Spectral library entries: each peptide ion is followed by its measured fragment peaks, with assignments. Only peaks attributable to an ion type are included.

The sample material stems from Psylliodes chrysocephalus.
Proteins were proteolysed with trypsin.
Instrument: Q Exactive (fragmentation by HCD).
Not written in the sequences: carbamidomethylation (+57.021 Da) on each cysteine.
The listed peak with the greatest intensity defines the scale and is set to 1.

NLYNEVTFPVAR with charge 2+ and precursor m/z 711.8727
```
#1 120.081[0.04] immonium F
#2 136.076[0.43] immonium Y
#3 175.119[0.11] y1
#4 200.139[1.00] a2
#5 228.134[0.47] b2
#6 244.093[0.08] internal NE
#7 246.156[0.05] y2
#8 250.118[0.05] internal YN-CO
#9 278.113[0.15] internal YN
#10 343.161[0.05] internal NEV
#11 373.187[0.04] b3-H2O
#12 374.170[0.04] b3-NH3
#13 391.197[0.31] b3
#14 407.156[0.12] internal YNE
#15 425.250[0.07] y4-NH3
#16 442.277[0.37] y4
#17 488.214[0.04] b4-NH3
#18 589.347[0.23] y5
#19 617.252[0.04] b5-NH3
#20 690.393[0.64] y6
#21 789.462[0.43] y7
#22 900.493[0.04] y8-H2O
#23 918.505[0.27] y8
#24 1015.526[0.06] y9-NH3
#25 1032.547[0.62] y9
#26 1178.577[0.07] y10-NH3
#27 1195.609[0.46] y10
```
Confidence: 0.99

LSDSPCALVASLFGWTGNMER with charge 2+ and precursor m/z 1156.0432
```
#1 175.119[0.15] y1
#2 201.123[0.08] b2
#3 258.089[0.11] internal PC
#4 329.127[0.20] internal PCA
#5 403.181[0.07] b4
#6 442.212[0.23] internal PCAL
#7 541.280[0.14] internal PCALV
#8 606.266[0.15] y5
#9 707.314[0.29] y6
#10 713.287[0.11] b7-H2O
#11 731.303[0.18] b7
#12 826.376[0.09] b8-H2O
#13 844.382[0.14] b8
#14 893.387[0.14] y7
#15 943.454[0.12] b9
#16 950.414[0.52] y8
#17 954.958[0.12] y17^2
#18 1097.482[0.53] y9
#19 1210.568[0.22] y10
#20 1297.599[0.59] y11
#21 1368.638[1.00] y12
#22 1467.706[0.68] y13
#23 1580.788[0.31] y14
#24 1651.826[0.13] y15
#25 1908.923[0.08] y17
```
Confidence: 0.99

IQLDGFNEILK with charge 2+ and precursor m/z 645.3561
```
#1 120.081[0.28] immonium F
#2 129.102[0.20] y1-H2O
#3 130.086[0.09] y1-NH3
#4 147.113[0.25] y1
#5 199.180[0.24] internal IL-CO
#6 214.155[0.13] a2
#7 225.123[0.35] b2-NH3
#8 227.176[0.17] internal IL
#9 242.150[1.00] b2
#10 244.092[0.08] internal NE
#11 260.196[0.14] y2
#12 357.174[0.08] internal QLD
#13 579.811[0.23] y10-H2O^2
#14 616.368[0.10] y5
#15 820.455[0.25] y7
#16 935.483[0.35] y8
#17 1048.566[0.68] y9
#18 1159.597[0.12] y10-NH3
```
Confidence: 0.99